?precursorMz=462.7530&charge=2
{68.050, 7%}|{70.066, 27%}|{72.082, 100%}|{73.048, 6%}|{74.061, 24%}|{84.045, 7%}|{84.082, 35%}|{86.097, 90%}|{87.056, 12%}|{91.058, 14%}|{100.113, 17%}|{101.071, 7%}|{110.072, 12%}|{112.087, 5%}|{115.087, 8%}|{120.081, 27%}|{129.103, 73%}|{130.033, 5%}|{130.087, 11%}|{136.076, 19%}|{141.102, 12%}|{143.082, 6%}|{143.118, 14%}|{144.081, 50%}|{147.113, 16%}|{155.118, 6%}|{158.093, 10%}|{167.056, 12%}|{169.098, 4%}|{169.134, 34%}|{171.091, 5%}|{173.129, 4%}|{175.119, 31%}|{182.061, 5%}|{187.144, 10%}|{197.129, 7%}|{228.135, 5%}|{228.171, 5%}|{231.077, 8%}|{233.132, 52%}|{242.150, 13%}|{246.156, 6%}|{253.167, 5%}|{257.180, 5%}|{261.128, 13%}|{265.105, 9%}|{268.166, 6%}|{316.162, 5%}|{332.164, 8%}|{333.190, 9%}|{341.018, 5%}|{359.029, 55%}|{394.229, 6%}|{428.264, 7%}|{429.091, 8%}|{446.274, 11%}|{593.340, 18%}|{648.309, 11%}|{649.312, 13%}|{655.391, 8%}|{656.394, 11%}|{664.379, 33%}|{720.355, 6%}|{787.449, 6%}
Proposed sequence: M[Oxidation]IAFLTGR [99%]
Modified residues: oxidation on M1
Theoretical neutral mass: 923.4899 Da
Error: +1.7 ppm
Explained intensity: 33%
Bonds covered: 5 of 7
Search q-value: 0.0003
Protein's organism: Nitrospira moscoviensis
Neutral mass: 923.491 Da
What each peak is: 74.061: imm. T | 86.097: imm. L/I | 112.087: imm. R-NH3 | 120.081: imm. F | 158.093: y1-NH3 | 175.119: y1 | 197.129: b2-CH4SO | 233.132: a2 | 261.128: b2 | 268.166: b3-CH4SO | 316.162: y3-NH3 | 332.164: b3 | 333.190: y3 | 428.264: y4-H2O | 446.274: y4 | 593.340: y5 | 664.379: y6

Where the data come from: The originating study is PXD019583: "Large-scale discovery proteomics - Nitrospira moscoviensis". Taxonomy: Nitrospira moscoviensis. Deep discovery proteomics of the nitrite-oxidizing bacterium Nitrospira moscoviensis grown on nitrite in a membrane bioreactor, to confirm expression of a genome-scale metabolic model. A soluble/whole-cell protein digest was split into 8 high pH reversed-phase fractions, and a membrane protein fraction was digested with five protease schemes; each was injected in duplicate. The sample: strain: M-1; genome: NZ_CP011801.1; material: cells; medium: NOB mineral salts medium with nitrite; setting: membrane bioreactor, steady state; extract: membrane protein fraction (DDM solubilised). Peptides were generated by digestion with trypsin. Measurements were performed with Q Exactive as the instrument.